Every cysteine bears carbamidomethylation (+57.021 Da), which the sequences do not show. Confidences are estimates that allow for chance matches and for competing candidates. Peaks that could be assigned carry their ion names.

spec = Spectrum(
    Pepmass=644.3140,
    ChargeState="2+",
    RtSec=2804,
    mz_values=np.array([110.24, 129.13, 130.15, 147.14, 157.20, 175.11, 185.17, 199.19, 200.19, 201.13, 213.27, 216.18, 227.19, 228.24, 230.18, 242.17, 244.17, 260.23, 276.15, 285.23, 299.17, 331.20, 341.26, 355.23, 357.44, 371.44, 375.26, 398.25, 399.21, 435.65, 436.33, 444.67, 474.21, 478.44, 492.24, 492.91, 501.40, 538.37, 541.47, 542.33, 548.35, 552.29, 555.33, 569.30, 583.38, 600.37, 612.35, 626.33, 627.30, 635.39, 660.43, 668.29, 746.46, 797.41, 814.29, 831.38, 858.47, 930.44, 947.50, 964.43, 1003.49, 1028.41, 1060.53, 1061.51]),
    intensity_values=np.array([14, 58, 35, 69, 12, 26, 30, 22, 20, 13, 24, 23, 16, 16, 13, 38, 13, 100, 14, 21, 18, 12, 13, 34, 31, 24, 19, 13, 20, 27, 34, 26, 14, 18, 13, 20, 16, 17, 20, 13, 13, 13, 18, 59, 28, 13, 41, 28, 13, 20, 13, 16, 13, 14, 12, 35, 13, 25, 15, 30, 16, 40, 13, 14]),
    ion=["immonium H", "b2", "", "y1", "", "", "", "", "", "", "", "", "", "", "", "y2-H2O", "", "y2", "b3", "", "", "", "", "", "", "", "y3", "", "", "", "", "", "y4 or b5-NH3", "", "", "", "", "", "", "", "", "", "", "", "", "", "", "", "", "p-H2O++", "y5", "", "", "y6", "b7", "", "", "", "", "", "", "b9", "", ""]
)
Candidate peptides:
- GAM(+15.99)TNHWVDIK (prob. 0.99)
Modified residues: oxidation on M3 | Elemental formula: C56H86N16O17S | Calculated mass: 1286.6078 Da | Precursor error: +4.4 ppm | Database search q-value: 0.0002 | Order not fixed by the main ion series: G1-A2, T4-N5

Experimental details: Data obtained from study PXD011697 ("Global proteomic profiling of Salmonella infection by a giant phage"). The sample under study is from Salmonella phage SPN3US. Recorded for this sample: material: cells; medium: M9CA medium with glucose. Cleavage enzyme: trypsin. The peptides were measured on Orbitrap Fusion Lumos. Expect fragment mass errors of up to 0.5 m/z.